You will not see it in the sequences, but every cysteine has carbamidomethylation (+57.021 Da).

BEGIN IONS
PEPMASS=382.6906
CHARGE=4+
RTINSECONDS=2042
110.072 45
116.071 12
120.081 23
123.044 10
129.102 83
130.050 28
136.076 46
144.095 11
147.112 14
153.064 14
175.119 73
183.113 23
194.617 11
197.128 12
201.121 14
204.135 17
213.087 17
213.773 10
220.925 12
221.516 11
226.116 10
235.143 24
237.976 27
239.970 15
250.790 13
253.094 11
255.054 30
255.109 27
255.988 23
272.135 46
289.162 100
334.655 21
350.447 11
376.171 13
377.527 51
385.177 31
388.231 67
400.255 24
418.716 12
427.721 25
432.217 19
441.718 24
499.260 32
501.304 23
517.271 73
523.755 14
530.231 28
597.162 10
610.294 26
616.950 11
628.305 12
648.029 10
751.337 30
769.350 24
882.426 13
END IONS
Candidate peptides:
1. AKDHESTLEEVNR, very strong, 99%
Intensity explained: 46%
Backbone bonds with an ion: 7 of 12
Order not fixed by the main ion series: A1-S6
Labelled peaks:
110.072	Imm-H
175.119	y1
183.113	b2-NH3
194.617	y3^2
253.094	internal DH
272.135	y2-NH3
289.162	y2
334.655	b6^2
376.171	b7-H2O^2
385.177	b7^2
388.231	y3
441.718	b8^2
499.260	y4-H2O
517.271	y4
628.305	y5-H2O
751.337	b7-H2O
769.350	b7
882.426	b8

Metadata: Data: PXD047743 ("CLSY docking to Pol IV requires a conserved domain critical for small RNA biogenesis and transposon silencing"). Organism(s): Arabidopsis thaliana. Flower tissue immunoprecipitation, methanol/ammonium acetate precipitation, reduction, alkylation, trypsin digestion; Easy-nanoLC-1000 coupled to Q-Exactive Plus, data-dependent acquisition, 160 min gradient. Sample conditions: material: flowers, immunoprecipitated. The digestion used trypsin.